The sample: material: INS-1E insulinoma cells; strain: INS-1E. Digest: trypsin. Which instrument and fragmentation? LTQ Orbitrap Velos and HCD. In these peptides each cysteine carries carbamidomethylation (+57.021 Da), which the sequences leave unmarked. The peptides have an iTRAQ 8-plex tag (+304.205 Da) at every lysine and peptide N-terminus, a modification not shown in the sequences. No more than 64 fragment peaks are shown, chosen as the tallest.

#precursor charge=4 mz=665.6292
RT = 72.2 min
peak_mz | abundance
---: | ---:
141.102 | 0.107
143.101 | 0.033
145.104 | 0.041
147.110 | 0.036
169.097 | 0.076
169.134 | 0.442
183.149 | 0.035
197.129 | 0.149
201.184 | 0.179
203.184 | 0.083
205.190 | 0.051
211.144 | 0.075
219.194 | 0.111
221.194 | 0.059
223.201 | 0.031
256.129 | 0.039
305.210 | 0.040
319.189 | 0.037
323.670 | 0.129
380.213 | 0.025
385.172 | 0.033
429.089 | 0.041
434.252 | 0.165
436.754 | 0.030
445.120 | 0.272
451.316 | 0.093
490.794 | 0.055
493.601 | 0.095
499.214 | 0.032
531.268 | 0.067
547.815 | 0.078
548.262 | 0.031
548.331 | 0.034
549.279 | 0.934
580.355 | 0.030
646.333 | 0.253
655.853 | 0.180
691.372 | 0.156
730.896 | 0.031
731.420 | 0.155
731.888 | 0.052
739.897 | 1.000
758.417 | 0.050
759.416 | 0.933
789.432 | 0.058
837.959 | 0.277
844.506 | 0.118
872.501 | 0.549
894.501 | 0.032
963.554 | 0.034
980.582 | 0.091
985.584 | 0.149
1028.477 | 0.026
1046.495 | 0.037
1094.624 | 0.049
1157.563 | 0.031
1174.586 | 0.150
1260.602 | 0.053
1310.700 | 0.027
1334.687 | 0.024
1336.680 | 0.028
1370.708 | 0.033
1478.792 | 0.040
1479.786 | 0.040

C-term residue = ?
Lysine [K].

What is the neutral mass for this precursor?
2658.488 Da, which is the difference m/z − 1.00728 multiplied by 4.

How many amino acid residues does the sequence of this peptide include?
Residues: 18.

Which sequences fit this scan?
1. EDPLIIPVPASENPFREK	0.99

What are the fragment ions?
{"141.10": "int PA-CO", "169.10": "int PA", "169.13": "int PV-CO", "183.15": "int PL-CO", "197.13": "int PV", "211.14": "int PL", "256.13": "int PAS", "305.21": "intact tag", "385.17": "int PASE", "434.25": "b1+", "451.32": "y1+", "490.79": "y5++", "493.60": "y10+++", "499.21": "int PASEN", "531.27": "b2-H2O+", "547.82": "y6++", "549.28": "b2+", "580.36": "y2+", "646.33": "b3+", "655.85": "y8++", "691.37": "y9++", "730.90": "y10-H2O++", "731.42": "a4+", "739.90": "y10++", "759.42": "b4+", "789.43": "y11++", "837.96": "y12++", "844.51": "a5+", "872.50": "b5+", "894.50": "y13++", "963.55": "y5-NH3+", "980.58": "y5+", "985.58": "b6+", "1094.62": "y6+", "1310.70": "y8+", "1478.79": "y10+", "1479.79": "y10+ iso1"}

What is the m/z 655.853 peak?
The signal at m/z 655.853 is annotated y8++: the last 8 residues (SENPFREK), charge 2+.

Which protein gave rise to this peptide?
Guanine nucleotide-binding protein subunit gamma (Gng4, A0A8I6AF64, Rattus norvegicus), residues 190 to 207.